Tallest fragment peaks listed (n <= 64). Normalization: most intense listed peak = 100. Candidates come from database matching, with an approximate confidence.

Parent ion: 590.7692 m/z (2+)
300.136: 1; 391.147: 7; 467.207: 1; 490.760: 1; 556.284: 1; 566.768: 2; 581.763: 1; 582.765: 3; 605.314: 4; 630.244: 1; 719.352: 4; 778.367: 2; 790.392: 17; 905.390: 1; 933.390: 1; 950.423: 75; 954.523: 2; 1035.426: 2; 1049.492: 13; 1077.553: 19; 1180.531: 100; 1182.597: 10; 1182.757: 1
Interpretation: MVC[+57.0215]ANK[+72.0211]EEK
Assignment confidence: highly likely
Alternative assignments: none in contention
Formula: C47H81N13O18S2
Precursor error: -2.2 ppm
Matched intensity: 82%
From protein: Glutathione reductase, mitochondrial (Gsr, P47791)
Residues: 443-451
Protein's organism: Mus musculus
Neutral mass: 1179.524 Da
Order not fixed by the main ion series: K6-E7, E8-K9
Ion assignments: 391.147 = b3, 581.763 = p-H2O^2+, 605.314 = y4, 719.352 = y5, 790.392 = y6, 905.390 = b7, 933.390 = y7-NH3, 950.423 = y7, 1049.492 = y8, 1180.531 = p

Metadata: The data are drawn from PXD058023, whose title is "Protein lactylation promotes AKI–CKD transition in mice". Organism of origin: Mus musculus. Recorded for this sample: material: kidney. The digest was prepared with trypsin. The instrument was timsTOF Pro. The peak lists were processed by MaxQuant, which moves fragments of known charge to their 1+ m/z.